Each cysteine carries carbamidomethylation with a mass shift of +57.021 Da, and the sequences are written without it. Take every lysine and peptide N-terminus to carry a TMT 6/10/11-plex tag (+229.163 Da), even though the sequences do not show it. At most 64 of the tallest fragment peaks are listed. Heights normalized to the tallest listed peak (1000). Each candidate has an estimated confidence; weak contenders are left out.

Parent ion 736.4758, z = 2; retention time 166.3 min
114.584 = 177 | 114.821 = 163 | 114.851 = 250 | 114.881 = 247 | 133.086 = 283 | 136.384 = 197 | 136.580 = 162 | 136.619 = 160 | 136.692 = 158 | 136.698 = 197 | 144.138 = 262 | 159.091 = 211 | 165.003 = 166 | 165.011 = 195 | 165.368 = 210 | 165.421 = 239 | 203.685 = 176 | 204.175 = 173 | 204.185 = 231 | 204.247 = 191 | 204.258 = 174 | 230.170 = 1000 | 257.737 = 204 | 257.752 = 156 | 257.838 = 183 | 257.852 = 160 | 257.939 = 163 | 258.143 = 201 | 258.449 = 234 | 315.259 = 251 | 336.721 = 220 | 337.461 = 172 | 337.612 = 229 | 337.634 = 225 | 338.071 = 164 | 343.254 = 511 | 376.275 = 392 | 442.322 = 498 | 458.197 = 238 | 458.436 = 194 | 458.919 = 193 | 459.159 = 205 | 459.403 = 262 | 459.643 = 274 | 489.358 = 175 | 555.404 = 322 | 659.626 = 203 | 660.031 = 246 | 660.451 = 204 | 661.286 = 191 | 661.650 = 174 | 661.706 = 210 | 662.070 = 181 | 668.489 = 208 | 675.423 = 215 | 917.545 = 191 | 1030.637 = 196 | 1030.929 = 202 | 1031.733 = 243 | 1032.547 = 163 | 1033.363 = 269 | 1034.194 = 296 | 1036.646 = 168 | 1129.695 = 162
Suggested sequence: LVILEGELK (prob. 99%)
Modified residues: only the fixed ones; Elemental formula: C63[13C]8H124N12[15N]2O18; Theoretical neutral mass: 1470.9427 Da; Cleavages seen: 7 of 8; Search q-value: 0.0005; Protein's organism: Mus musculus; Neutral mass: 1470.937 Da; Residues the ladder does not order: G6-E7
Marked peaks:
tag ion	230.170
a1	315.259
b1	343.254
y1	376.275
b2	442.322
y2	489.358
b3	555.404
b4	668.489
y4	675.423
y6	917.545
y7	1030.637
y8	1129.695

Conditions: Sample: Mus musculus. Sample conditions: material: primary lung fibroblasts; tmt channels: control, hypoosmotic, hyperosmotic, low temperature, high temperature (duplicates) mixed in one run. For digestion, trypsin was used. Mass spectrometer Q Exactive, fragmentation HCD.